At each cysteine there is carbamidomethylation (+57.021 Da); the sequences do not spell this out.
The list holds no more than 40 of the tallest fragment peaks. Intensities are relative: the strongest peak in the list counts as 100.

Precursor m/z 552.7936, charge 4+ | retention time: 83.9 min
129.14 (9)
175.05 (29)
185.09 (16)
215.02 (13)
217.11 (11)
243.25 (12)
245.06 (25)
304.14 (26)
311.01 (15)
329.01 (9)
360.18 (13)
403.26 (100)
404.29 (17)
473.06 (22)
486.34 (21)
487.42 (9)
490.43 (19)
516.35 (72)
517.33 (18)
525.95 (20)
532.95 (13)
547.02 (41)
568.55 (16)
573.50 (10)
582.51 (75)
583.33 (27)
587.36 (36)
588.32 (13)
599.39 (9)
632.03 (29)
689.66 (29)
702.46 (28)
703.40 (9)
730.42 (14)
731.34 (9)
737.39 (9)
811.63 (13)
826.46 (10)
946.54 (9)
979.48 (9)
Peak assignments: y1 at 175.05 | y2 at 304.14 | y3 at 403.26 | y4 at 516.35 | y5 at 587.36 | y6 at 702.46 | y8 at 946.54 | b7 at 737.39 | b9 at 979.48 | b9(2+) at 490.43 | b10(2+) at 547.02 | b11(2+) at 582.51 | b12(2+) at 632.03 | b13(2+) at 689.66 | b15(2+) at 811.63 | b11-H2O(2+) at 573.50 | y3 13C at 404.29 | y4 13C at 517.33 | y5 13C at 588.32 | y6 13C at 703.40
Sequence: GKSLDHVIELAVDEDALVER
Reliability: 0.99
Could also be: none in contention
Modifications: none; Monoisotopic mass: 2207.1434 Da; Precursor error: +0.9 ppm; Bonds covered: 12 of 19; Source protein: Adenylate kinase (adk, A0ABU5LVV6); Location: 104-123; Residues whose order the peaks leave open: G1-V7, I8-E9

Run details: Species listed for the study: Rhizobium sp. Leaf68 and Sphingomonas sp. Leaf257. Proteolysis: trypsin. The mass spectrometer used was Orbitrap Fusion, with HCD as the fragmentation method. Low-resolution MS/MS; allow 0.5 m/z on fragment masses.